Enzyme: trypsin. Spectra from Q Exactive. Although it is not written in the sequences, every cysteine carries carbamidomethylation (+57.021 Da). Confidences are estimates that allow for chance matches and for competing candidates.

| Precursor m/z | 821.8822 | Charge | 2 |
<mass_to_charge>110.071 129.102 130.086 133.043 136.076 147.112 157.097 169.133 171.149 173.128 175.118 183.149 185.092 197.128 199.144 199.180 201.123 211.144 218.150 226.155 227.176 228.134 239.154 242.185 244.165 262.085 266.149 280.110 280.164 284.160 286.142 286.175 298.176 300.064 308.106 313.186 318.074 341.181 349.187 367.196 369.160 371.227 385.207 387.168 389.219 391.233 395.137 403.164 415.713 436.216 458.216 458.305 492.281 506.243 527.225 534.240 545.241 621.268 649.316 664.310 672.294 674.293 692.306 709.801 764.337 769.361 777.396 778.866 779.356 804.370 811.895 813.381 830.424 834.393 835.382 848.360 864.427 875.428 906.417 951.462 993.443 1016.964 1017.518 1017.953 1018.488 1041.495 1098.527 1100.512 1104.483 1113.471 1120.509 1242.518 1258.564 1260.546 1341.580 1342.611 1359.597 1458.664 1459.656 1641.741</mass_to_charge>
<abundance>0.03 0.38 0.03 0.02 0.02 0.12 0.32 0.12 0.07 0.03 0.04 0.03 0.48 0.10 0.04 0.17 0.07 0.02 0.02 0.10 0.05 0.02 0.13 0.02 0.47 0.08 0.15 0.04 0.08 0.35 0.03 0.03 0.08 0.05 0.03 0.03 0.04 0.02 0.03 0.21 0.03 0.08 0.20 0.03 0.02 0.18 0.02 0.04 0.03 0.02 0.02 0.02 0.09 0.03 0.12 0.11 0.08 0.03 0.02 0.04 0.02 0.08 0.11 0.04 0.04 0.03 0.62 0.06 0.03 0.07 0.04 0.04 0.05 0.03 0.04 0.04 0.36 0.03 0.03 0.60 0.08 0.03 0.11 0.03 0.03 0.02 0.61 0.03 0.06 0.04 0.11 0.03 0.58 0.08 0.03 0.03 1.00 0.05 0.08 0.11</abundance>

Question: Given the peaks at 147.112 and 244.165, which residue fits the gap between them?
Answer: Gap: 97.053 | Match: proline (P) | Residue mass: 97.053

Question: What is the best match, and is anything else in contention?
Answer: SPVTCFSSPGMTFPK, 0.99

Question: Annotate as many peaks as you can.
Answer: y12 at 1359.597; y7 at 777.396; y10 at 1098.527; y9 at 951.462; y11 at 1258.564; b2 at 185.092; y2 at 244.165; y1-18 at 129.102; y8 at 864.427; b3 at 284.160; a2 at 157.097; b4-18 at 367.196; b4 at 385.207; y3 at 391.233; b3-18 at 266.149; y1 at 147.112; b5-18 at 527.225; int(PV-28) at 169.133; int(PGMTF) at 534.240; b6 at 692.306; int(PV) at 197.128; y2-18 at 226.155; y4 at 492.281; b5 at 545.241; int(TC) at 262.085; int(PVT) at 298.176; b6-18 at 674.293; y13 13C at 1459.656; int(PVT-18) at 280.164; int(VT) at 201.123; y13 at 1458.664; b8-18 at 848.360; a6 at 664.310; int(CF-28) at 280.110; y11-17^2 at 621.268; y14-18^2 at 769.361; int(PGMT) at 387.168; y1-17 at 130.086; int(CF) at 308.106; int(VT-28) at 173.128; int(CFS) at 395.137; imm(C(cam)) at 133.043

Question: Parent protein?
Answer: Choline/carnitine acyltransferase domain-containing protein (Dmel\CG5265, Q9VEM4), residues 124 to 138.